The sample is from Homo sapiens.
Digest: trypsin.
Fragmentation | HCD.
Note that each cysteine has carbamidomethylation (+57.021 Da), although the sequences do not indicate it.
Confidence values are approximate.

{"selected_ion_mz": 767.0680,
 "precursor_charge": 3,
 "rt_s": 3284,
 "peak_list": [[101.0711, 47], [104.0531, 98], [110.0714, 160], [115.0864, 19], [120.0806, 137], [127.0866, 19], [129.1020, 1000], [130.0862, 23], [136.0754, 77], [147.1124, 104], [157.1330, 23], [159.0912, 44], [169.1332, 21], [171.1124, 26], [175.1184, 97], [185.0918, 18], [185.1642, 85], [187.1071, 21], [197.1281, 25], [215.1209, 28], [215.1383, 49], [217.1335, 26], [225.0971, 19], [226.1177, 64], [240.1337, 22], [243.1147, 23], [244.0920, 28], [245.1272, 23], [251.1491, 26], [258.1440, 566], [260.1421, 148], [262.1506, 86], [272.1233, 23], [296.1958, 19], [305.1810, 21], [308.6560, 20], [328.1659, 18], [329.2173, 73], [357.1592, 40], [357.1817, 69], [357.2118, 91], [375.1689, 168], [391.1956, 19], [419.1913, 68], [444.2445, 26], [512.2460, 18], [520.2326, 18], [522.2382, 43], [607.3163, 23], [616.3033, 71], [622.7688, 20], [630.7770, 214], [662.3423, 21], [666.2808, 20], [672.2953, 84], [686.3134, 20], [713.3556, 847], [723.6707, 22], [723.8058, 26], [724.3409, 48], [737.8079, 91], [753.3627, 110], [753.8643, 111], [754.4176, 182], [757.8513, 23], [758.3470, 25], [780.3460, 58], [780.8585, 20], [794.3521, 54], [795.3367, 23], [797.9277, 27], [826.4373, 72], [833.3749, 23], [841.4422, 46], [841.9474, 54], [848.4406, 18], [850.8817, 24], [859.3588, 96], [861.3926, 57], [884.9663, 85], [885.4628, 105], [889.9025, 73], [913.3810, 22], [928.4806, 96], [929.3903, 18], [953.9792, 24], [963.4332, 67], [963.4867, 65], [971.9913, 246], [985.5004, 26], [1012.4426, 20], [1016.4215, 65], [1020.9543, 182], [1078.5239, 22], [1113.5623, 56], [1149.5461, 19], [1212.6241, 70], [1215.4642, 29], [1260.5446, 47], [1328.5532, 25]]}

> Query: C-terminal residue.
Lysine, K.

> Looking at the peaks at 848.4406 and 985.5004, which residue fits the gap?
The peaks are 137.0598 apart, matching histidine (H) with residue mass 137.0589.

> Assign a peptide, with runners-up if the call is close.
SGLVSSSSSPVVVQHSVASQASAK (0.99)

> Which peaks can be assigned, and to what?
101.07 Q immonium | 110.07 H immonium | 129.10 y_1-H2O | 130.09 y_1-NH3 | 147.11 y_1 | 240.13 b_3-H2O | 258.14 b_3 | 272.12 internal-SSP | 296.20 internal-PVV | 305.18 y_3 | 329.22 a_4 | 357.21 b_4 | 444.24 b_5 | 662.34 y_7 | 754.42 y_15++ | 797.93 y_16++ | 841.44 y_17++ | 841.95 y_17++ 13C | 848.44 y_9 | 884.97 y_18++ | 885.46 y_18++ 13C | 928.48 y_19++ | 953.98 b_20-NH3++ | 963.49 y_20-NH3++ | 971.99 y_20++ | 985.50 y_10 | 1113.56 y_11 | 1212.62 y_12

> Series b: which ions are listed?
b3, b4 and b5.